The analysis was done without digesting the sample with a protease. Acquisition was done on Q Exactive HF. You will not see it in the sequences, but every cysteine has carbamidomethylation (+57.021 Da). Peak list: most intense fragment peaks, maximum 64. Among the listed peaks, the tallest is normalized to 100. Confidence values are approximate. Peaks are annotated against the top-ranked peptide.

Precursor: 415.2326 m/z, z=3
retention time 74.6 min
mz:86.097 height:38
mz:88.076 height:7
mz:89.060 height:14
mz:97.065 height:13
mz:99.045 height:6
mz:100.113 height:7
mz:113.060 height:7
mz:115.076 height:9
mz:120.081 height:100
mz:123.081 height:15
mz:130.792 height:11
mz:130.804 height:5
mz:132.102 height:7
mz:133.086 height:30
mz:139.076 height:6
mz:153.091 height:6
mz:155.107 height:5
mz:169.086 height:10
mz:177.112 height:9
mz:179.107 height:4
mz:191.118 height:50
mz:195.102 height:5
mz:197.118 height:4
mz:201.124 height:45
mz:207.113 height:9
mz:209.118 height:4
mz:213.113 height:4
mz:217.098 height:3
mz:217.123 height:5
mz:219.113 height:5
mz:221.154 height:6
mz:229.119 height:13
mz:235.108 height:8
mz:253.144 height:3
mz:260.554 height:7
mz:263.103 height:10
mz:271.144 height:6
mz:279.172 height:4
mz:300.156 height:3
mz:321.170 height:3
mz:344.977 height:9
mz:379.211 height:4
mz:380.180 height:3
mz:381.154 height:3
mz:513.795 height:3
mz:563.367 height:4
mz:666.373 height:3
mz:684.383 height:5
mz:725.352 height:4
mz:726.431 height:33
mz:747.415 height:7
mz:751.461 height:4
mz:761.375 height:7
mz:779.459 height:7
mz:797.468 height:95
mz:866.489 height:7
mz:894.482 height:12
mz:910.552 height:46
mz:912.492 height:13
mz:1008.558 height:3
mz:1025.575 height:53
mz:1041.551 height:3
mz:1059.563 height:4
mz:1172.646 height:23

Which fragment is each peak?
| m/z | ion |
|---|---|
| 86.097 | immonium L/I |
| 120.081 | immonium F |
| 132.102 | y1 |
| 191.118 | a2 |
| 201.124 | DL-CO internal |
| 207.113 | AY-CO internal |
| 219.113 | b2 |
| 229.119 | DL internal |
| 235.108 | AY internal |
| 263.103 | FD internal |
| 279.172 | y2 |
| 300.156 | DLA internal |
| 563.367 | y4 |
| 726.431 | y5 |
| 797.468 | y6 |
| 910.552 | y7 |
| 1008.558 | y8-NH3 |
| 1025.575 | y8 |
| 1172.646 | y9 |

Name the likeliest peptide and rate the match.
AFDLAYRKFL (99%)

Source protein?
PTB domain-containing engulfment adapter protein 1 (GULP1, Q9UBP9), residues 144 to 153.

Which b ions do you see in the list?
b2.

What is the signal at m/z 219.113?
Peak at m/z 219.113, assigned b2: the first 2 residues (AF), charge 1+.